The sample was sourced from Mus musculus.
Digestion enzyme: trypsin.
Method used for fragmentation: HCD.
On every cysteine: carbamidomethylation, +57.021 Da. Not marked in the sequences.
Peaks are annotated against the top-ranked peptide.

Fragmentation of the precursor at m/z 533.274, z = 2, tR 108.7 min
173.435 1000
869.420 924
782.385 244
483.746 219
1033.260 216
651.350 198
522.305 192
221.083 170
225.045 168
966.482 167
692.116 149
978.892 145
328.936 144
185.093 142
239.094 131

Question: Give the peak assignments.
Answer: 522.31 y4; 651.35 y5; 782.39 y6; 869.42 y7; 966.48 y8; 483.75 y8²⁺; 185.09 int. PS

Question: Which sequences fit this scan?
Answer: VPSMESLFR, confident, 99%

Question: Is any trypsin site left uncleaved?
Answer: None present.

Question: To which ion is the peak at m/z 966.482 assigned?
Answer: At m/z 966.482: y8, corresponding to the last 8 residues (PSMESLFR), charge 1+.

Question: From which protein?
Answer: Golgin subfamily A member 4 (Golga4, Q91VW5), residues 91 to 99.